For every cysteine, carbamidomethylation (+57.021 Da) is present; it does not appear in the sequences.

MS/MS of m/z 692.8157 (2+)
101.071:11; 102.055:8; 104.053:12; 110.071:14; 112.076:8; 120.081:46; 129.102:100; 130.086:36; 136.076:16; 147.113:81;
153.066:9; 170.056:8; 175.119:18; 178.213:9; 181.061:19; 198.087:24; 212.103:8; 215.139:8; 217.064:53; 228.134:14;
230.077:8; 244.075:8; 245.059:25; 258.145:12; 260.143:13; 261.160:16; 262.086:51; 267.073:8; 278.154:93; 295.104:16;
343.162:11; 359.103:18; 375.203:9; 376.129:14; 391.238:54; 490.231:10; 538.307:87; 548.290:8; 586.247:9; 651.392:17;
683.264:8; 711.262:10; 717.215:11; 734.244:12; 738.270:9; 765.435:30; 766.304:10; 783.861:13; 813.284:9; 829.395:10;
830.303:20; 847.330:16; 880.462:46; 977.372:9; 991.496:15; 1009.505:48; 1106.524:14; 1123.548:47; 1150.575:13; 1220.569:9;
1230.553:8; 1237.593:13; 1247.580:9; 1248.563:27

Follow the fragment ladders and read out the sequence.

A neutral mass of 1383.617 Da follows from the precursor at m/z 692.8157 with charge 2+.

The y series goes from the C-terminus, and its starting value is water plus a proton (19.018):
y1 147.113: +128.095 = K
y2 278.154: +131.041 = M
y3 391.238: +113.084 = L/I
y4 538.307: +147.069 = F
y5 651.392: +113.085 = L/I
y6 765.435: +114.043 = N
y7 880.462: +115.027 = D
y8 1009.505: +129.043 = E
y9 1123.548: +114.043 = N
y10 1237.593: +114.045 = N
From the final y ion to the full peptide (MH+): 147.03 = M(+15.99)

b-ion series, N-terminus onward, starting at 1.007 (a proton):
b2 262.086: +261.079 = a gap, perhaps C(+57.02) + T, or M(+15.99) + N
b3 376.129: +114.043 = N
b(n) 734.244: +358.115 = a gap of unknown composition
b(n) 847.330: +113.086 = L/I

The peptide in the match is M[Oxidation]NNEDNIFLMK, at 1383.616 Da by calculation. Telling L from I takes more than these masses.

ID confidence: 99%
Peak annotations:
- y1-H2O, 129.102
- y2, 278.154
- y4, 538.307
- y1, 147.113
- y3, 391.238
- b2, 262.086
- y8, 1009.505
- y9, 1123.548
- y7, 880.462
- immonium F, 120.081
- y1-NH3, 130.086
- y6, 765.435
- b2-NH3, 245.059
- b2-CH4SO, 198.087
- b7-NH3, 830.303
- b3-NH3, 359.103
- y5, 651.392
- IF internal, 261.160
- b7, 847.330
- y8-H2O, 991.496
- b3, 376.129
- NI internal, 228.134
- y9-NH3, 1106.524
- y2-H2O, 260.143
- y10, 1237.593
- immonium M, 104.053
- b6, 734.244
- DNI internal, 343.162
- b6-NH3, 717.215
- DNIF internal, 490.231
- y10-NH3, 1220.569
- b8-NH3, 977.372
- NIF internal, 375.203
- b2-H2O, 244.075
- immonium E, 102.055
- DN internal, 230.077